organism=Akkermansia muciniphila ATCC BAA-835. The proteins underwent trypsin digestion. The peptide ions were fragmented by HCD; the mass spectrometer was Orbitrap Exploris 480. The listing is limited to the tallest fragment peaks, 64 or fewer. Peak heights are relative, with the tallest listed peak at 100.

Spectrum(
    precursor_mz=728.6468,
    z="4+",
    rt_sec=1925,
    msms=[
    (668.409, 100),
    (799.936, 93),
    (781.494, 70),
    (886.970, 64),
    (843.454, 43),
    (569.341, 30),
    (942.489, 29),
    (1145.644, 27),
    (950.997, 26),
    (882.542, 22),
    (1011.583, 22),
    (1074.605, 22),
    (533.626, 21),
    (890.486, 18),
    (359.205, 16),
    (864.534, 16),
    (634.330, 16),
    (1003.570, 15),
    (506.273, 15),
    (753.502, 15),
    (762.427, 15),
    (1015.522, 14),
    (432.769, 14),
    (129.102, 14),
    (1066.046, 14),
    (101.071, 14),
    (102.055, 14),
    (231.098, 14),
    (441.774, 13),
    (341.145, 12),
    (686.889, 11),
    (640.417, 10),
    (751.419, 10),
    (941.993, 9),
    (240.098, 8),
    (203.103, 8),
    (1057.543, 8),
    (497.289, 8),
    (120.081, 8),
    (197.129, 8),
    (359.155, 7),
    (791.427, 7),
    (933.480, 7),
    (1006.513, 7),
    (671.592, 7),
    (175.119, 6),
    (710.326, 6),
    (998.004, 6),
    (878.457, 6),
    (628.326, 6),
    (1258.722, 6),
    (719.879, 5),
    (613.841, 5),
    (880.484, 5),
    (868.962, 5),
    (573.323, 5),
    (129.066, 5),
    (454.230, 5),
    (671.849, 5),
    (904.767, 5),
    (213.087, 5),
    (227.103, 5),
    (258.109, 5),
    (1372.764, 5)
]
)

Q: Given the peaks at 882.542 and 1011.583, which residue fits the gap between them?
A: The peaks are 129.041 apart, matching glutamate (E) with residue mass 129.043.

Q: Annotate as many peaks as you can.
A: [(175.119, "y1 +R"), (359.205, "y3 +PS"), (506.273, "y4 +F"), (634.330, "y5 +Q"), (762.427, "y6 +K"), (890.486, "y7 +Q"), (1003.570, "y8 +L"), (1074.605, "y9 +A"), (1145.644, "y10 +A"), (573.323, "y10++"), (1258.722, "y11 +L"), (1372.764, "y12 +N"), (686.889, "y12++"), (799.936, "y14++ +PE"), (533.626, "y14+++"), (843.454, "y15++ +S"), (886.970, "y16++ +S"), (950.997, "y17++ +Q"), (1015.522, "y18++ +E"), (1066.046, "y19++ +T"), (569.341, "b5"), (668.409, "b6 +V"), (781.494, "b7 +I"), (882.542, "b8 +T"), (441.774, "b8++"), (1011.583, "b9 +E"), (613.841, "b11++ +QS"), (791.427, "y14-NH3++"), (878.457, "y16-NH3++"), (941.993, "y17-H2O++"), (942.489, "y17-NH3++"), (1006.513, "y18-H2O++"), (864.534, "b8-H2O"), (432.769, "b8-H2O++"), (497.289, "b9-H2O++"), (640.417, "a6"), (753.502, "a7"), (203.103, "int TE-CO"), (213.087, "int TE-H2O"), (227.103, "int PE"), (231.098, "int TE"), (240.098, "int EQ-H2O"), (258.109, "int EQ"), (341.145, "int PEN"), (359.155, "int TEQ"), (454.230, "int PENL"), (101.071, "imm. Q"), (102.055, "imm. E"), (120.081, "imm. F")]

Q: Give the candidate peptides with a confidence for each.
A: IRDALVITEQSSPENLAALQKQFPSR
Posterior probability: 99%

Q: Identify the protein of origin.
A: Ribosomal L11 methyltransferase (Amuc_1619, B2ULZ5), residues 83 to 108.

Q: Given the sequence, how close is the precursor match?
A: m/z (calc) = 728.6464; error = +0.6 ppm.